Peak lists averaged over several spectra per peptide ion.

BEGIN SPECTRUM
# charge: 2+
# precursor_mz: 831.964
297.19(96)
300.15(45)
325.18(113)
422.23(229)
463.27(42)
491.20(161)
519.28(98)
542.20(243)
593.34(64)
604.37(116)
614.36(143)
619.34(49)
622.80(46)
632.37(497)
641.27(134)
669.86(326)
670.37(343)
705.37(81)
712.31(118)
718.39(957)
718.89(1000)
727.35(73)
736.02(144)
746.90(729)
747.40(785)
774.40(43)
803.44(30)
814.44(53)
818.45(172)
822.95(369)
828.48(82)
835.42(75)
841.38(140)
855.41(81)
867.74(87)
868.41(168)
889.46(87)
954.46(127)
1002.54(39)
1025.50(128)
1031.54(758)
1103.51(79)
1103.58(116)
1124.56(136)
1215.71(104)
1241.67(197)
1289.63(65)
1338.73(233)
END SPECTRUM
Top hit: GLGPPPIPVDQFGLQK
Probability: 99%
Molecular formula: C78H123N19O21
Intensity explained: 71%
Bonds covered: 7 of 15
Residues the ladder does not order: P6-I7, P8-V9, D10-K16
Annotation: {"297.19": "a4", "325.18": "b4", "422.23": "b5", "604.37": "a7", "614.36": "b7-H2O", "619.34": "internal-PPIPVD", "632.37": "b7", "669.86": "y12++", "670.37": "y12++ isotope", "718.39": "y13++", "718.89": "y13++ isotope", "746.90": "y14++", "747.40": "y14++ isotope", "803.44": "y15++", "822.95": "precursor-H2O++", "828.48": "b9", "835.42": "y7", "1031.54": "y9", "1241.67": "y11", "1338.73": "y12"}

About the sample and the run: Material from Zea mays was analysed. The fragments were produced by CID.